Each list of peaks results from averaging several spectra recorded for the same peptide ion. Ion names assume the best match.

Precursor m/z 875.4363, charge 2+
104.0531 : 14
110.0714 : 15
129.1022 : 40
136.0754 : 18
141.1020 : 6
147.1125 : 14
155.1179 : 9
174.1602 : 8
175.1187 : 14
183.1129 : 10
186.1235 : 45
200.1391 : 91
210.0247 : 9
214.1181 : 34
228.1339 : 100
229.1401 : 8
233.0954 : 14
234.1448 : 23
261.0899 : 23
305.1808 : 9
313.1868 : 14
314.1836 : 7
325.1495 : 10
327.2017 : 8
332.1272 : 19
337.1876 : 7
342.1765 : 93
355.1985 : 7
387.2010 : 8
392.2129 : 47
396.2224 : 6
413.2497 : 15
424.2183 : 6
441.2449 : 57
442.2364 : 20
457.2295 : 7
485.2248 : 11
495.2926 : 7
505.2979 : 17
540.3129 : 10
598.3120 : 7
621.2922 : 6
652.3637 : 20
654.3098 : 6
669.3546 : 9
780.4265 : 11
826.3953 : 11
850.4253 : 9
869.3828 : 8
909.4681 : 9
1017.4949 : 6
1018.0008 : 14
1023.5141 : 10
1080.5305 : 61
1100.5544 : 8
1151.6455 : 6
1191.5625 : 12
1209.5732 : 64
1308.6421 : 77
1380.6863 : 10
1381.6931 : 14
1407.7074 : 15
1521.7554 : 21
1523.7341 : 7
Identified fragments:
147.11,y1
234.14,y2
305.18,y3
392.21,y4
505.30,y5
652.36,y6
780.43,y7
909.47,y8
1023.51,y9
1080.53,y10
1209.57,y11
1308.64,y12
1407.71,y13
228.13,b2
129.10,y1-H2O
1191.56,y11-H2O
325.15,b3-H2O
424.22,b4-H2O
200.14,a2
229.14,b2 isotope
Potential peptides:
1. NIN[+0.9840]VVEGNEQFISASK, probability 90%
2. N[+0.9840]INVVEGNEQFISASK, probability 5%
Positional isomers that this scan does not fully resolve.
Calculated mass: 1748.8581 Da
Residues the ladder does not order: N1-I2

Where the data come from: Sample species: Escherichia coli. The fragmentation method was HCD.